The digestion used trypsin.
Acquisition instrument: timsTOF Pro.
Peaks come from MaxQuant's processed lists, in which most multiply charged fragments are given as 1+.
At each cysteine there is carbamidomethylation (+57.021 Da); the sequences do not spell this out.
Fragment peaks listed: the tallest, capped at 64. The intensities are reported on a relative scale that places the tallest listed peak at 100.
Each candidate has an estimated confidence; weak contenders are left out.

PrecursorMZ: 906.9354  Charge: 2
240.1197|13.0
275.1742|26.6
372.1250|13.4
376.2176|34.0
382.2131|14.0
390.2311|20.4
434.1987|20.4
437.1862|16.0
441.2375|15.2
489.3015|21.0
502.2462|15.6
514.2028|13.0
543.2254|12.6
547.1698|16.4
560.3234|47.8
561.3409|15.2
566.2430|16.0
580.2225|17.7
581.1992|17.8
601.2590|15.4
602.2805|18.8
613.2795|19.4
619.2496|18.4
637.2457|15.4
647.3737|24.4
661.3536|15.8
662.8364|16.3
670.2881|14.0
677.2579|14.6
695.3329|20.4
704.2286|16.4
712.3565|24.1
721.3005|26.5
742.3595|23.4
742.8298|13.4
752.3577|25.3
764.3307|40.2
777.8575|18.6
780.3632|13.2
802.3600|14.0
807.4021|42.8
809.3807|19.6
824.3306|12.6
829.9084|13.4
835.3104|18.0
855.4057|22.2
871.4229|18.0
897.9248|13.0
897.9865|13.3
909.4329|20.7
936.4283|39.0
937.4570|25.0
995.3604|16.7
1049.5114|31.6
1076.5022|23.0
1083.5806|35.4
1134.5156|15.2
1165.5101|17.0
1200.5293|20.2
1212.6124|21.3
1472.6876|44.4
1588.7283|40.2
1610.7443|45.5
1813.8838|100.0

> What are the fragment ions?
y2: 275.1742
y3: 376.2176
y4: 489.3015
y6: 647.3737
y7: 807.4021
y8: 936.4283
y9: 1049.5114
y10: 1212.6124
y15(2+): 871.4229
b5: 441.2375
b7: 764.3307
y13-17(2+): 777.8575
y14-18: 1610.7443
precursor-18(2+): 897.9248
internal CYL: 437.1862

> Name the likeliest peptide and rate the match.
* AIGAQCYLECSALTQK - 99%